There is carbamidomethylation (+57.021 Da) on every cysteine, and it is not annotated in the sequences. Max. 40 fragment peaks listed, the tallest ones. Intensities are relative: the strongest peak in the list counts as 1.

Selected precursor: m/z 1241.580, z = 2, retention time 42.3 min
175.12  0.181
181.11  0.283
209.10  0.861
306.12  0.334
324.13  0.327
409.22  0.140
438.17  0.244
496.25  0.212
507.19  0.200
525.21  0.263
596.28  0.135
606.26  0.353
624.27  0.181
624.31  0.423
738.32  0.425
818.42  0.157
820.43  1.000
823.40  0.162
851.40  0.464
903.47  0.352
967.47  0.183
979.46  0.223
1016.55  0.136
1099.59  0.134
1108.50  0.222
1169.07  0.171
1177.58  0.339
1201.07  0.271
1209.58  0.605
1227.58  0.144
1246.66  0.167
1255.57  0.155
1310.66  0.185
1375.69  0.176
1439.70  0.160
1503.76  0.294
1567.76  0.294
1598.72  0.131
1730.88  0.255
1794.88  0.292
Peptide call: HADNSVNIQEFM[Oxidation]IM[Oxidation]PVGASSFR
Reliability: 99%
Close rivals: none in contention
PTMs: oxidation on M12 and oxidation on M14
Formula: C106H164N30O35S2
Calculated mass: 2481.1417 Da
Cleavages seen: 16 of 21
Source protein: Enolase (eno, A3DBQ5)
Protein's organism: Acetivibrio thermocellus
Neutral mass: 2481.145 Da
Residues whose order the peaks leave open: H1-A2, M12-I13, P15-V16, G17-A18, S20-F21
What each peak is:
820.43 → y8
209.10 → b2
1209.58 → y11-H2O
851.40 → b8
738.32 → b7
624.31 → y6
606.26 → b6-H2O
903.47 → y9-CH4SO
306.12 → b3-H2O
324.13 → b3
1567.76 → y14-CH4SO
1794.88 → y16-CH4SO
181.11 → a2
525.21 → b5
438.17 → b4
979.46 → b9
1108.50 → b10
496.25 → y4
507.19 → b5-H2O
1310.66 → y12-CH4SO
967.47 → y9
175.12 → y1
624.27 → b6
823.40 → a8
1439.70 → y13-CH4SO
1255.57 → b11
1227.58 → y11
409.22 → y3
1016.55 → y10-CH4SO
596.28 → a6
1598.72 → b14-CH4SO

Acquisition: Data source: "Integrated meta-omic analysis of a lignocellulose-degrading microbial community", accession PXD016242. Conditions of this sample: organism: SEM1b microbial consortium (Ruminiclostridium thermocellum, Coprothermobacter proteolyticus, Methanothermobacter thermautotrophicus and others); material: cells from culture; medium: spruce cellulose medium; time: 23 h. The protease here was trypsin. MS2 spectra: HCD, acquired on Q Exactive.